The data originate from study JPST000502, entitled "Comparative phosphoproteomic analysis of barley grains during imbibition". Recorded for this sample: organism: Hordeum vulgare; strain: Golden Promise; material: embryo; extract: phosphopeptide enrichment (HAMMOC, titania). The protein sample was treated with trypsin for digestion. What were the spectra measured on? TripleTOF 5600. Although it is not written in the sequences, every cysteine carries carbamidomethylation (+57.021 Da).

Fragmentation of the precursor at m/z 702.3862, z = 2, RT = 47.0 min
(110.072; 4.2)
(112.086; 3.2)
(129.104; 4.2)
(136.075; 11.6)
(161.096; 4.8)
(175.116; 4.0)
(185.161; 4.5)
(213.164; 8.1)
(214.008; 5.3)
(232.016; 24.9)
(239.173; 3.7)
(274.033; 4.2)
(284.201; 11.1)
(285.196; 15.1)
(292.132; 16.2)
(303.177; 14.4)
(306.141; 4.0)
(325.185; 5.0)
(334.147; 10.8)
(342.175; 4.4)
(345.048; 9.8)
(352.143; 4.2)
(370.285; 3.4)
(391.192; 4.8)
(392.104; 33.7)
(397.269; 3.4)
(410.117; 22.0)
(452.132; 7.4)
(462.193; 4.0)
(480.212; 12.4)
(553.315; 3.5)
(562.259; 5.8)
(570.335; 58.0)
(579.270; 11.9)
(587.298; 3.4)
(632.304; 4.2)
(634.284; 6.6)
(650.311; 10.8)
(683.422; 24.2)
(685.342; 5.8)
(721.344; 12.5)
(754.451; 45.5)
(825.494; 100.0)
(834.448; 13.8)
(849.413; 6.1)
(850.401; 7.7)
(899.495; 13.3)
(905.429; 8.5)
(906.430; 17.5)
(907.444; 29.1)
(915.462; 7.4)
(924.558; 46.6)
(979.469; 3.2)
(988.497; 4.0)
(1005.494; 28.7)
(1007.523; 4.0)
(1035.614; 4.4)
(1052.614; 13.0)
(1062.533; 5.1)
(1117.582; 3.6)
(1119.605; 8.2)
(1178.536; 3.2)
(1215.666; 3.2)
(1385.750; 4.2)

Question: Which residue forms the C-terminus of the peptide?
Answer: Arginine [R].

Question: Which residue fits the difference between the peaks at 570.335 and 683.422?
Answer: gap=113.087; residue=leucine or isoleucine (L/I); residue mass=113.084

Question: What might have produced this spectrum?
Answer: STYQVAALPLNAR
Est. probability: 0.99

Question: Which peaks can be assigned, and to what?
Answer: 825.494 = y8, 570.335 = y5, 924.558 = y9, 754.451 = y7, 683.422 = y6, 834.448 = b8, 1052.614 = y10, 721.344 = b7, 480.212 = b4, 579.270 = b5, 136.075 = Imm-Y, 650.311 = b6, 562.259 = b5-17, 325.185 = internal PLN, 1035.614 = y10-17, 352.143 = b3, 632.304 = b6-18, 175.116 = y1, 462.193 = b4-18, 553.315 = y5-17, 112.086 = Imm-R-17, 1215.666 = y11

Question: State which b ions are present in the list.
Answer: b3, b4, b5, b6, b7 and b8.

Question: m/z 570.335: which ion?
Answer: m/z 570.335, ion y5, the last 5 residues (PLNAR), charge 1+.

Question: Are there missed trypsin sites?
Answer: No missed cleavages.

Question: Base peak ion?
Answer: m/z 825.494 is identified as y8, representing the last 8 residues (AALPLNAR), charge 1+.